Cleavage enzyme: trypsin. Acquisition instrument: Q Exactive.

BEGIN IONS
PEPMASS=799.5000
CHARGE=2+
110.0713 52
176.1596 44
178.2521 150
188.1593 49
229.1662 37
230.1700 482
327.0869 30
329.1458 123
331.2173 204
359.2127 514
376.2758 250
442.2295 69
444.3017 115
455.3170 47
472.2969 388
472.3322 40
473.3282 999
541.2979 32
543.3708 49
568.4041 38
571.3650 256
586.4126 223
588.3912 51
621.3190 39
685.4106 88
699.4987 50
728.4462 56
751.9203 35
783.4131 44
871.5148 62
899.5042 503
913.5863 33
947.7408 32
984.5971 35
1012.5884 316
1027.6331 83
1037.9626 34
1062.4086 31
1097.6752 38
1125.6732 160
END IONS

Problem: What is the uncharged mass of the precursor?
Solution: 1596.985 Da; that is (m/z − 1.00728) times 2.

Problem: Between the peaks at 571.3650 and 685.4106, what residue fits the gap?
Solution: The match is asparagine (N): gap 114.0456, residue mass 114.0429.

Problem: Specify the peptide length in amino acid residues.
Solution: Length: 10 residues.

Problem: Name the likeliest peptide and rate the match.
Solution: {"(tmt)-ELVNDVILPK(tmt)": "99%"}

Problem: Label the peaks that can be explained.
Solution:
mz,ion
230.1700,whole tag
329.1458,VND internal
331.2173,a1
359.2127,b1
376.2758,y1
442.2295,LVND internal
444.3017,a2
455.3170,y2-H2O
472.2969,b2
473.3282,y2
543.3708,a3
568.4041,y3-H2O
571.3650,b3
586.4126,y3
685.4106,b4
699.4987,y4
783.4131,b5-NH3
871.5148,a6
899.5042,b6
913.5863,y6
984.5971,a7
1012.5884,b7
1027.6331,y7
1097.6752,a8
1125.6732,b8

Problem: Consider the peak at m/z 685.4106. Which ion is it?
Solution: The ion observed at m/z 685.4106 is b4. It represents the first 4 residues (ELVN), charge 1+.

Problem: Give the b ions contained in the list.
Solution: b1, b2, b3, b4, b6, b7 and b8.

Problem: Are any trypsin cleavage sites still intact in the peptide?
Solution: The peptide contains none.